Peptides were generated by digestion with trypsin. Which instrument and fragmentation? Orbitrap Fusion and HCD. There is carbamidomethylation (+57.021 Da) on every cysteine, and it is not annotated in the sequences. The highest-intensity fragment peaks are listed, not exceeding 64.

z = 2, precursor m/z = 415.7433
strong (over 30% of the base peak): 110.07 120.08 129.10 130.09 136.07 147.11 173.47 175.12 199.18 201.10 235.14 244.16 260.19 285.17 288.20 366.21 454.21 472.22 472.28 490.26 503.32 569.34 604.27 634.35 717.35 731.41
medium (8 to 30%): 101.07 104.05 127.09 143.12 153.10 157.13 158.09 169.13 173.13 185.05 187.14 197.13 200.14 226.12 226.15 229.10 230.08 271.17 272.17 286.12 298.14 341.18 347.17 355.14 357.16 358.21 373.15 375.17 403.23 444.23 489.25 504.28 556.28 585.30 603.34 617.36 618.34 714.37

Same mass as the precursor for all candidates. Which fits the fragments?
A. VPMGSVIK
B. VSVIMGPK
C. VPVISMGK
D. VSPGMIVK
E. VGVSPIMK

VPMGSVIK, listed as A. Matches (b and y ions) = 8 for A, 4 for B, 5 for C, 6 for D and 3 for E.

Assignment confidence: 99%
Annotated peaks:
m/z 147.11: y1
m/z 260.19: y2
m/z 503.32: y5
m/z 634.35: y6
m/z 731.41: y7
m/z 366.21: y7^2
m/z 197.13: b2
m/z 472.22: b5
m/z 129.10: y1-H2O
m/z 130.09: y1-NH3
m/z 454.21: b5-H2O
m/z 169.13: a2
m/z 286.12: PMG internal
m/z 373.15: PMGS internal
m/z 375.17: MGSV internal
m/z 585.30: PMGSVI internal
m/z 104.05: imm. M